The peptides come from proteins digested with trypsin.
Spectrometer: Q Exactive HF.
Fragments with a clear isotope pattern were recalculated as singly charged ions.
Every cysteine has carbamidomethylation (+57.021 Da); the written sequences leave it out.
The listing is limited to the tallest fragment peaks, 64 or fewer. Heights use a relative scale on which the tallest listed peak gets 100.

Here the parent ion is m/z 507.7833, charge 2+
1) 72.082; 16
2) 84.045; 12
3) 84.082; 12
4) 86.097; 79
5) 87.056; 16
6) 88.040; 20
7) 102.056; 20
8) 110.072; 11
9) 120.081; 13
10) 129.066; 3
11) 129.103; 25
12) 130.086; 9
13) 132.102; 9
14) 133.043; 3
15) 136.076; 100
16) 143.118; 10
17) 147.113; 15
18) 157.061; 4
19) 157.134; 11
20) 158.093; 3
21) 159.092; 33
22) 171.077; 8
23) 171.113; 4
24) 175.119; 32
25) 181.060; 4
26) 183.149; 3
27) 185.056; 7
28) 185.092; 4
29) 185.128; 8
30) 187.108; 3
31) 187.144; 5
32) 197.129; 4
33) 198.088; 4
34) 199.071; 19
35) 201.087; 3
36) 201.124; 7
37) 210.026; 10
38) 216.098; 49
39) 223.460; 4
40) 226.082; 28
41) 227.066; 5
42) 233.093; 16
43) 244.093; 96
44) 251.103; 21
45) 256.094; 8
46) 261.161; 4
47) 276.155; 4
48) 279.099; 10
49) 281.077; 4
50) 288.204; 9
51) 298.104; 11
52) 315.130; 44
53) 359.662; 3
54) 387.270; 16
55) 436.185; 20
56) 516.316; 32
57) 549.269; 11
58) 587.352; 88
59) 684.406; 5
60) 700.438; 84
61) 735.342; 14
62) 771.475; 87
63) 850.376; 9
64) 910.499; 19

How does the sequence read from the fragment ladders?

Given a precursor m/z of 507.7833 and a charge of 2+, the neutral mass equals 1013.552 Da.

y series, C-terminal end first, starting from the mass of water plus a proton (19.018):
y1 175.119: +156.101 = R
y2 288.204: +113.085 = L/I
y3 387.270: +99.066 = V
y4 516.316: +129.046 = E
y5 587.352: +71.036 = A
y6 700.438: +113.086 = L/I
y7 771.475: +71.037 = A
From the last y ion to the whole peptide (MH+): 243.08 = a mass that would fit D + Q, or E + N, or G + W

From the N-terminus, the b series, with one proton (1.007) as its origin:
b2 244.093: +243.086 = a mass that would fit D + Q, or E + N, or G + W
b3 315.130: +71.037 = A

These singly charged ions give only part of the sequence: [243.086]ALAEVLR. L = Leu or Ile.

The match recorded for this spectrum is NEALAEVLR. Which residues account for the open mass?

NE accounts for the 243.086 gap (calc. 243.086).
The peptide's calculated mass is 1013.551 Da.

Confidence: secure
Matched peaks: 244.093: b2, 587.352: y5, 771.475: y7, 700.438: y6, 86.097: immonium L/I, 216.098: a2, 315.130: b3, 516.316: y4, 175.119: y1, 226.082: b2-18, 102.056: immonium E, 87.056: a1, 72.082: immonium V, 387.270: y3, 84.045: immonium E-18, 298.104: b3-17, 157.134: int AL-28, 288.204: y2, 185.128: int AL, 227.066: b2-17, 158.093: y1-17, 201.087: int EA